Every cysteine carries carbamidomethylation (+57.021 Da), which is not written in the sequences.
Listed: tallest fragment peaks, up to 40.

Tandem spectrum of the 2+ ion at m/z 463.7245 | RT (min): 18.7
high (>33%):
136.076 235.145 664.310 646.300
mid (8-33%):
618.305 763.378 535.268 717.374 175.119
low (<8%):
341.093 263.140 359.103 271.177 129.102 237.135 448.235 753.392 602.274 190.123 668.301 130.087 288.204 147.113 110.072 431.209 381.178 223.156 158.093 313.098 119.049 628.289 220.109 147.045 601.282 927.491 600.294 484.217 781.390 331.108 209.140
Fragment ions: y1 +R 175.119, y2 +L 288.204, y3 +C 448.235, y4 +S 535.268, y5 +T[+27.9949] 664.310, y6 +V 763.378, b2 +YV 263.140, y1-NH3 158.093, y2-NH3 271.177, y3-NH3 431.209, y5-H2O 646.300, a2 235.145, Y immonium 136.076
Plausible peptides:
* YVT[+27.9949]SCLR (prob. 0.90)
PTMs: formylation on T3 | Chemical formula: C39H63N11O13S | Theoretical neutral mass: 925.4328 Da | Precursor error: +1.8 ppm | Cleavages seen: 6 of 6 | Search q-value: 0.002 | Protein: Bromodomain-containing protein 4 (BRD4, O60885)

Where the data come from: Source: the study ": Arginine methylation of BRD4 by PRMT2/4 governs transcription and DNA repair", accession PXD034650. Sample: Homo sapiens. Experimental condition: strain: HEK293T; material: Myc-BRD4 immunoprecipitate gel band; genotype: overexpression of Myc-BRD4. Peptides were produced with trypsin as the protease. The mass spectrometer used was Orbitrap Fusion Lumos, with HCD as the fragmentation method.